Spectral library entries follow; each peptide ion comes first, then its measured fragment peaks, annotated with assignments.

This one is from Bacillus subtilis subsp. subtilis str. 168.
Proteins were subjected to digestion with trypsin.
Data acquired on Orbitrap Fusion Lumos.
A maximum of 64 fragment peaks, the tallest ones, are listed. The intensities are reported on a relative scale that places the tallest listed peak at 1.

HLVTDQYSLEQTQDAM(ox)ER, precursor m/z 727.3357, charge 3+
129.102 (0.106)
136.076 (0.050) [imm. Y]
148.117 (0.043)
148.125 (0.038)
178.281 (0.288)
216.135 (0.037)
234.145 (0.100)
269.141 (0.031)
289.526 (0.031)
308.671 (0.029)
329.218 (0.034)
329.935 (0.033)
347.229 (0.108)
433.686 (0.036) [y7++]
451.198 (0.028) [y3]
460.314 (0.048)
463.722 (0.051) [b8-H2O++]
473.766 (0.028)
495.806 (0.032)
520.264 (0.121) [b9-H2O++]
522.235 (0.033) [y4]
562.238 (0.029) [y9++]
563.044 (0.032)
573.395 (0.032)
637.261 (0.071) [y5]
644.434 (0.031)
673.332 (0.030)
679.350 (0.035)
681.865 (0.032)
687.866 (0.052)
690.869 (0.065)
694.352 (0.065) [b6]
696.869 (0.197)
704.880 (0.050)
705.874 (1.000)
708.345 (0.051) [b12++]
715.992 (0.037)
717.891 (0.041)
718.883 (0.138)
721.330 (0.043) [precursor-H2O+++]
722.000 (0.082)
738.286 (0.028)
743.193 (0.028)
765.319 (0.089) [y6]
791.335 (0.036)
802.366 (0.031) [y7-CH4SO]
857.419 (0.047) [b7]
866.366 (0.090) [y7]
926.434 (0.049) [b8-H2O]
944.446 (0.101) [b8]
951.437 (0.061)
994.424 (0.068) [y8]
1009.482 (0.040)
1046.509 (0.056)
1057.533 (0.032) [b9]
1058.531 (0.043) [b9 13C]
1059.344 (0.031)
1064.520 (0.068)
1123.464 (0.063) [y9]
1177.605 (0.041)
1186.574 (0.080) [b10]
1256.212 (0.033)
1572.089 (0.037)
1676.324 (0.039)
Conf.: 0.99

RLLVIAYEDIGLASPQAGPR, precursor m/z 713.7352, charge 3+
173.128 (0.075)
178.279 (0.448)
178.284 (0.342)
201.123 (0.124)
242.150 (0.094) [internal GLA]
313.174 (0.158) [y6++]
329.193 (0.079) [y3]
356.691 (0.132) [y7++]
397.177 (0.206)
400.230 (0.089) [y4]
408.140 (0.110) [internal YED]
453.720 (0.208)
477.262 (0.076) [y10++]
482.347 (0.094) [b4]
497.237 (0.122)
522.289 (0.098)
531.746 (0.078)
537.303 (0.312) [b9++]
588.289 (0.159)
591.299 (0.134)
593.845 (0.155) [b10++]
595.429 (0.221) [b5]
622.356 (0.501) [b11++]
625.341 (0.824) [y6]
642.639 (0.084)
661.813 (0.099)
666.466 (0.280) [b6]
678.897 (0.224) [b12++]
679.398 (0.230) [b12++ 13C]
696.294 (0.439)
702.393 (0.131)
704.383 (0.075)
705.848 (0.077)
707.668 (0.074)
707.735 (0.088) [precursor-H2O+++]
708.067 (0.254) [precursor-NH3+++]
708.678 (0.152)
719.848 (0.132)
723.371 (0.075)
757.932 (0.191) [b14++]
776.374 (0.088)
783.410 (1.000) [y8]
819.408 (0.199)
829.530 (0.172) [b7]
850.940 (0.097)
896.495 (0.217) [y9]
899.442 (0.074)
906.431 (0.128)
911.450 (0.084)
912.529 (0.105)
935.506 (0.100) [y18++]
948.451 (0.529)
953.515 (0.787) [y10]
958.571 (0.145) [b8]
993.467 (0.098)
1026.476 (0.105)
1061.536 (0.120)
1062.483 (0.151)
1073.598 (0.841) [b9]
1097.510 (0.128)
1148.567 (0.238)
1186.681 (0.195) [b10]
1235.599 (0.244)
1243.704 (0.721) [b11]
Conf.: 0.99

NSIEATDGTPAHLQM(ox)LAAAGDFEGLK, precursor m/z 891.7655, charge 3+
174.087 (0.111) [a2]
178.280 (1.000)
178.285 (0.194)
202.082 (0.282) [b2]
243.134 (0.072) [internal IE]
260.197 (0.084) [y2]
269.161 (0.080)
297.155 (0.342) [b3-H2O]
298.140 (0.106) [b3-NH3]
314.171 (0.078) [internal IEA]
315.166 (0.745) [b3]
315.176 (0.079)
317.218 (0.159) [y3]
426.198 (0.087) [b4-H2O]
444.209 (0.344) [b4]
446.261 (0.093) [y4]
515.246 (0.090) [b5]
593.329 (0.113) [y5]
598.283 (0.131) [b6-H2O]
633.372 (0.149)
655.384 (0.084)
708.359 (0.107) [y6]
765.377 (0.320) [y7]
791.861 (0.074) [b15++]
808.910 (0.072) [y15++]
809.411 (0.081) [y15++ 13C]
824.740 (0.100) [y24+++]
836.414 (0.395) [y8]
848.904 (0.122)
860.954 (0.110)
871.380 (0.078) [b9-H2O]
875.415 (0.082) [b17-NH3++]
880.422 (0.163)
883.924 (0.100) [b17++]
884.424 (0.192) [b17++ 13C]
885.764 (0.277) [precursor-H2O+++]
886.095 (0.630) [precursor-NH3+++]
889.389 (0.199) [b9]
907.451 (0.397) [y9]
919.439 (0.245) [b18++]
935.471 (0.094)
943.476 (0.160) [y18++]
954.958 (0.184) [b19++]
955.459 (0.272) [b19++ 13C]
969.555 (0.083)
971.987 (0.334) [y19++]
978.488 (0.276) [y10]
997.502 (0.098) [y20-CH4SO++]
1021.012 (0.095)
1029.501 (0.522) [y20++]
1048.027 (0.076) [y21-CH4SO++]
1071.522 (0.103)
1080.024 (0.652) [y21++]
1083.542 (0.095) [y22-CH4SO++]
1084.045 (0.168) [y22-CH4SO++ 13C]
1091.567 (0.122) [y11]
1106.538 (0.128) [y22-H2O++]
1115.543 (0.789) [y22++]
1148.064 (0.111) [y23-CH4SO++]
1171.061 (0.205) [y23-H2O++]
1180.062 (0.797) [y23++]
1236.605 (0.189) [y24++]
1364.635 (0.084)
1366.664 (0.090) [y13]
Conf.: 0.99

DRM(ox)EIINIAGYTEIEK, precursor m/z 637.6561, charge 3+
120.081 (0.071)
129.102 (0.172) [y1-H2O]
147.113 (0.085) [y1]
148.087 (0.070)
148.099 (0.098)
148.106 (0.119)
148.113 (0.207)
148.126 (0.188)
148.132 (0.110)
148.140 (0.091)
178.276 (0.082)
178.281 (0.714)
186.498 (0.074)
200.139 (0.112) [internal IN-CO]
228.134 (0.203) [internal IN]
233.415 (0.075)
277.596 (0.071)
289.086 (0.071)
317.155 (0.197)
335.998 (0.071)
339.029 (0.071)
387.695 (0.104) [b6++]
389.240 (0.072) [y3]
399.747 (0.077)
444.716 (0.273) [b7++]
455.729 (0.081) [y8++]
478.747 (0.107)
487.260 (0.088)
494.236 (0.097)
501.258 (0.395) [b8++]
512.273 (0.075) [y9++]
536.777 (0.272) [b9++]
548.174 (0.095)
548.215 (0.098) [b4]
567.270 (0.087)
581.293 (0.103)
619.330 (0.119) [y5]
620.009 (0.083)
631.653 (0.093) [precursor-H2O+++]
633.052 (0.082)
633.282 (0.075)
633.937 (0.093)
634.138 (0.078)
634.337 (0.116)
653.986 (0.072)
657.112 (0.074)
661.298 (0.298) [b5]
667.517 (0.077)
672.870 (0.075)
704.069 (0.078)
739.019 (0.076)
771.062 (0.073)
774.382 (0.186) [b6]
781.408 (0.145)
782.392 (0.140) [y6]
839.415 (1.000) [y7]
888.424 (0.466) [b7]
910.452 (0.773) [y8]
1001.508 (0.176) [b8]
1137.579 (0.121) [y10]
1143.576 (0.078)
1219.358 (0.082)
1546.827 (0.101)
1802.754 (0.075)
Conf.: 0.99